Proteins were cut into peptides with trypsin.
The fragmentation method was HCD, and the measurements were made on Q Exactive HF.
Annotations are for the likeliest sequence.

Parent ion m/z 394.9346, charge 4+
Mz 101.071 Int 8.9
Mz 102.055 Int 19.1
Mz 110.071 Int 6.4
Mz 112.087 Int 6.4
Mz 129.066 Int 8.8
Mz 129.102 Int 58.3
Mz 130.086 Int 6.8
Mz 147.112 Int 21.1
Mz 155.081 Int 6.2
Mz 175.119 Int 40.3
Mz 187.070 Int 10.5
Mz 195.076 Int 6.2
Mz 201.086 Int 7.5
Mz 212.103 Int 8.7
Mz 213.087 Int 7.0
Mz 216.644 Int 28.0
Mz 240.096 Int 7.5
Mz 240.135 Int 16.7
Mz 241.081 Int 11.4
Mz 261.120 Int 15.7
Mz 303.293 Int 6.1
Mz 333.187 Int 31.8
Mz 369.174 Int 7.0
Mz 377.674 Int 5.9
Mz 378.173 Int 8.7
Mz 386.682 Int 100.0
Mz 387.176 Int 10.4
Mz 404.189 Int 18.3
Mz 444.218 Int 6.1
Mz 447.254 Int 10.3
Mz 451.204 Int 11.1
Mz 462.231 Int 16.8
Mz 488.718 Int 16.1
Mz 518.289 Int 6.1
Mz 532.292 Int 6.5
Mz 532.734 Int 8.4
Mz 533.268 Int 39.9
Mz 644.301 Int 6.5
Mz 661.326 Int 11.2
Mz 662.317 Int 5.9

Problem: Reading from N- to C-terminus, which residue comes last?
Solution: Arginine, i.e. R.

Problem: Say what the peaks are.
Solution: y1 = 175.119; y3 = 404.189; y4 = 532.292; y5 = 661.326; y8++ = 488.718; b11++ = 644.301; y6-H2O++ = 386.682; y6-NH3++ = 387.176; y7-H2O++ = 451.204; b2-NH3 = 240.135; b3-NH3 = 369.174; a1 = 101.071; E immonium = 102.055; R-NH3 immonium = 112.087

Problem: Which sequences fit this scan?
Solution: QKEQSGEEEKNDR
Reliability: 99%

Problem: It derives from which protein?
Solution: Sodium channel protein type 2 subunit alpha (SCN2A, Q99250), residues 510 to 522.

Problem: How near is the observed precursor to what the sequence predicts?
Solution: The error is -2.0 ppm, given a calculated m/z of 394.9354.

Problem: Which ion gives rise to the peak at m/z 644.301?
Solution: The ion observed at m/z 644.301 is b11++. It represents the first 11 residues (QKEQSGEEEKN), charge 2+.